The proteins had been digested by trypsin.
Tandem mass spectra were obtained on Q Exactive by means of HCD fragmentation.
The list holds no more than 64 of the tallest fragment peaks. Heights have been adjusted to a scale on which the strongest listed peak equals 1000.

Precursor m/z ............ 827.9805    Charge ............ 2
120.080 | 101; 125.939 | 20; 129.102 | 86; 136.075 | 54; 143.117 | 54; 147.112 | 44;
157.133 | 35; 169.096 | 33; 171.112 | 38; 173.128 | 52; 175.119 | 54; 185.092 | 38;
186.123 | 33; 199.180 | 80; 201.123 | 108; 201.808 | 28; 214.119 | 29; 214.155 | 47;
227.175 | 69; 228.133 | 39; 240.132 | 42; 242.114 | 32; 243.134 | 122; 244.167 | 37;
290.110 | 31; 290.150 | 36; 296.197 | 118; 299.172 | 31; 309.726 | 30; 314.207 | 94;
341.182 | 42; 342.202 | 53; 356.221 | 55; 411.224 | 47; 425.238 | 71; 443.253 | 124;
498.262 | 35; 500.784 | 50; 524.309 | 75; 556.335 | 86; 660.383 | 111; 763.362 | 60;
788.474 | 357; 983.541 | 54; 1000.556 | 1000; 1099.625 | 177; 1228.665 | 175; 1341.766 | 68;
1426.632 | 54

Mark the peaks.
y1 +R = 175.119, y6 = 660.383, y7 +K = 788.474, y9 +PD = 1000.556, y9^2+ = 500.784, y10 +V = 1099.625, y11 +E = 1228.665, b2 +IS = 201.123, b3 +I = 314.207, b5 +LE = 556.335, y8-H2O^2+ = 443.253, b3-H2O = 296.197, a2 = 173.128, int. GI-CO = 143.117, int. GI = 171.112, int. IL-CO = 199.180, int. IL = 227.175, int. LE = 243.134, int. PDK = 341.182, int. LEV = 342.202, F immonium = 120.080

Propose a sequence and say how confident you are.
ISILEVPDKPGIAFR, 0.99

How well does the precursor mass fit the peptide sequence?
Taking 827.9800 as the calculated m/z, the error equals +0.6 ppm.

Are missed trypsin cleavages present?
None.

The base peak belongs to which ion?
m/z 1000.556: y9, the last 9 residues (PDKPGIAFR), charge 1+.